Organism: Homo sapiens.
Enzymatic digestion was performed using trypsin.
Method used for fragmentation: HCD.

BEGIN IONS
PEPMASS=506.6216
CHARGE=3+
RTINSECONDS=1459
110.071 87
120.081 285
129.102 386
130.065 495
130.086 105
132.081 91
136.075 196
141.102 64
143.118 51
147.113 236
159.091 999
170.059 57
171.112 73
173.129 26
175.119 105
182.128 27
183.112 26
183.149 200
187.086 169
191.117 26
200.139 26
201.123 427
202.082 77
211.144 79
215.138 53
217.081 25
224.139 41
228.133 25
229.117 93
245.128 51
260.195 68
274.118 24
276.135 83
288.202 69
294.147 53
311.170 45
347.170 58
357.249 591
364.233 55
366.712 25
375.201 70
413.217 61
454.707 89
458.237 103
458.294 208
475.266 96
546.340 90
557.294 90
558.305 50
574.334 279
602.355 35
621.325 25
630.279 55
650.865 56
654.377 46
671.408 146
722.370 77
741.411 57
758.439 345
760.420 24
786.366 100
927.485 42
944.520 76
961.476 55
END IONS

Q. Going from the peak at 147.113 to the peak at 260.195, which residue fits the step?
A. The distance between the peaks is 113.082, which fits the residue mass of leucine or isoleucine (L/I), 113.084.

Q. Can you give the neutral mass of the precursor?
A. M = (m/z − 1.00728) × 3 = 1516.843 Da.

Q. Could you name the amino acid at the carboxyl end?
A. Lysine (K)

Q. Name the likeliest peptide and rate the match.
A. {"KAFQVWSNVTPLK": "secure"}

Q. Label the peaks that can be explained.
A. 120.081 is immonium F | 129.102 is y1-H2O | 130.086 is y1-NH3 | 147.113 is y1 | 159.091 is immonium W | 173.129 is int(VT-CO) | 182.128 is b2-H2O | 183.112 is b2-NH3 | 183.149 is int(PL-CO) | 200.139 is b2 | 201.123 is int(VT) | 202.082 is int(SN) | 211.144 is int(PL) | 228.133 is int(QV) | 260.195 is y2 | 274.118 is int(WS) | 276.135 is int(FQ) | 347.170 is int(AFQ) | 357.249 is y3 | 375.201 is int(FQV) | 458.237 is b4-NH3 | 458.294 is y4 | 475.266 is b4 | 546.340 is a5 | 574.334 is b5 | 654.377 is y6-NH3 | 671.408 is y6 | 741.411 is y7-NH3 | 758.439 is y7 | 760.420 is b6 | 927.485 is y8-NH3 | 944.520 is y8

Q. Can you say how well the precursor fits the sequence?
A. Error +1.8 ppm vs. calculated m/z 506.6207.

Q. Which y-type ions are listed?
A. y1, y2, y3, y4, y6, y7 and y8.